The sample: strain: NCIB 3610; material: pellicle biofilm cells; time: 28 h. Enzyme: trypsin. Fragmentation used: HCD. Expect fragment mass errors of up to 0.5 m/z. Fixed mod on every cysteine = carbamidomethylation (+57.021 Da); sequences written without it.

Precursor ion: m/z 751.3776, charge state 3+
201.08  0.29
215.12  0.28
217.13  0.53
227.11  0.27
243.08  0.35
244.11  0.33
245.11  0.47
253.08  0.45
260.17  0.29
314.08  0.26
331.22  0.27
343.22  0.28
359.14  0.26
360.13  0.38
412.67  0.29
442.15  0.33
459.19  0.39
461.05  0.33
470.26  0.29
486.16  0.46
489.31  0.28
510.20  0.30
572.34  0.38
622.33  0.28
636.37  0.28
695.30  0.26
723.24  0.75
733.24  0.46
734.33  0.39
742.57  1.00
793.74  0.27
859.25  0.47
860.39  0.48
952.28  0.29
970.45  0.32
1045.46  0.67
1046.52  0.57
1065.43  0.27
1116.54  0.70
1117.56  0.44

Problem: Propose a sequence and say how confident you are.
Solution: LMDEFSLNSVAGEGTEIQAIK (very high, 99%)

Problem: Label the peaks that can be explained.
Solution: 260.17: y_2 | 331.22: y_3 | 459.19: y_4 | 572.34: y_5 | 859.25: y_8 | 1045.46: y_10 | 1116.54: y_11 | 245.11: b_2 | 360.13: b_3 | 636.37: b_5 | 723.24: b_6 | 314.08: y_3-NH3 | 227.11: b_2-H2O | 217.13: a_2 | 695.30: a_6 | 1046.52: y_10 iso1 | 1117.56: y_11 iso1

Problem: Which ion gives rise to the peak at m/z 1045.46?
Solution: m/z 1045.46 is due to y_10, that is, the last 10 residues (GEGTEIQAIK), charge 1+.

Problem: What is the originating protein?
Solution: Serine/threonine-protein kinase RsbT (rsbT, P42411), residues 110 to 130.